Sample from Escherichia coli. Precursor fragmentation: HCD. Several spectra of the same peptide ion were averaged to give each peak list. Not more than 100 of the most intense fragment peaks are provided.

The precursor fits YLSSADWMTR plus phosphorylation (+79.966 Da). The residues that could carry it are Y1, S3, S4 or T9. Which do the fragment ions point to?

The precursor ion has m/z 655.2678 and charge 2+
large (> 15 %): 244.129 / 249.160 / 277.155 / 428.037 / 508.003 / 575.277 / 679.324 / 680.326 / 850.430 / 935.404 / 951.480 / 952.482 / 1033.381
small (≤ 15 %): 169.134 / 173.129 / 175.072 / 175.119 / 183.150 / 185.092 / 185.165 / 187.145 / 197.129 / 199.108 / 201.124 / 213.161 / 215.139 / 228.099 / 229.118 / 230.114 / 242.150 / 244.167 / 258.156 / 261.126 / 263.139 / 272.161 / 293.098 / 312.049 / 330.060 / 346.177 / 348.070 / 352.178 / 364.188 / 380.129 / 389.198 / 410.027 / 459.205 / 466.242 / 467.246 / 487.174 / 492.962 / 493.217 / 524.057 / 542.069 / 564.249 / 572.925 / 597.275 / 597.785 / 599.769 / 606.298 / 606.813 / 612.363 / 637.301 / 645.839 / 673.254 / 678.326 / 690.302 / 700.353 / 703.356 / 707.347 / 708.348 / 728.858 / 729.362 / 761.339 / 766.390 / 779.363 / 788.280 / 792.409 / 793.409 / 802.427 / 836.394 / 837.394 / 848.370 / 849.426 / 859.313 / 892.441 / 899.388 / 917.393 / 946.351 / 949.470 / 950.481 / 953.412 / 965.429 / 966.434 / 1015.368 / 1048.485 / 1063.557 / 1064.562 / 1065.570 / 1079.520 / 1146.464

y4 at 673.254, y5 at 788.280 and y6 at 859.313 will fit T9 but will not fit S4. T9 accounts for y4 at 673.254, y6 at 859.313 and y7 at 946.351, which S3 cannot do. Take b2 at 277.155, y7 at 946.351 and y8 at 1033.381: this evidence fits T9 and not Y1. Answer: T9 (YLSSADWMT(+79.97)R).

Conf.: very strong, 99%
Fragment annotation: 175.119 [y1], 487.174 [y3], 673.254 [y4], 788.280 [y5], 859.313 [y6], 946.351 [y7], 1033.381 [y8], 1146.464 [y9], 277.155 [b2], 364.188 [b3], 258.156 [y2-H3PO4], 389.198 [y3-H3PO4], 575.277 [y4-H3PO4], 690.302 [y5-H3PO4], 761.339 [y6-H3PO4], 848.370 [y7-H3PO4], 935.404 [y8-H3PO4], 1015.368 [y8-H2O], 1048.485 [y9-H3PO4], 346.177 [b3-H2O], 249.160 [a2], 173.129 [internal-LS-CO], 175.072 [internal-SS], 201.124 [internal-LS]